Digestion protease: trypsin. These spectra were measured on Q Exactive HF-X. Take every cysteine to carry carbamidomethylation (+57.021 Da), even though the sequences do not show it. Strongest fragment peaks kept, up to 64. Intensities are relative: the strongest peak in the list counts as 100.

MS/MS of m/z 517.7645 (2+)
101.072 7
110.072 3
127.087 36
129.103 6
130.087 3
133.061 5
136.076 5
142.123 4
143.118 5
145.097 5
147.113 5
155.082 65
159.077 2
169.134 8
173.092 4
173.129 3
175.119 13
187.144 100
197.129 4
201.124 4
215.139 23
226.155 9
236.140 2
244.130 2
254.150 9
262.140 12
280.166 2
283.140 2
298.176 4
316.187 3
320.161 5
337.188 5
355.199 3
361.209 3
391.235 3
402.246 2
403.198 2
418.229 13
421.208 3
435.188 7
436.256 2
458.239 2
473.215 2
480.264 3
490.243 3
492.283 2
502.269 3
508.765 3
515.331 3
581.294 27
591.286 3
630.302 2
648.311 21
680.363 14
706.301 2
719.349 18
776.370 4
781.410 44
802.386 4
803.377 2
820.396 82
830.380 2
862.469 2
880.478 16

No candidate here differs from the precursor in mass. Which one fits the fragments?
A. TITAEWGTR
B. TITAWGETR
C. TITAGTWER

Answer: C
The b and y ion matches total 6 for A, 6 for B and 8 for C.

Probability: 90%
Interpreted peaks: 187.14 [a2], 820.40 [y7], 215.14 [b2], 648.31 [y5], 719.35 [y6], 175.12 [y1], 145.10 [int TA-CO], 802.39 [y7-H2O], 298.18 [b3-H2O], 173.09 [int TA], 197.13 [b2-H2O], 591.29 [y4], 490.24 [y3], 316.19 [b3], 508.77 [p-H2O(2+)], 473.22 [y3-NH3], 803.38 [y7-NH3], 630.30 [y5-H2O], 458.24 [y8-H2O(2+)], 159.08 [int GT]
Probable second peptide in the scan: GPVTVYGVDK, charge 2, m/z 517.78; its peaks: 147.11 [y1], 155.08 [b2], 254.15 [b3], 262.14 [y2], 355.20 [b4], 361.21 [y3], 418.23 [y4], 581.29 [y5], 680.36 [y6], 781.41 [y7], 880.48 [y8]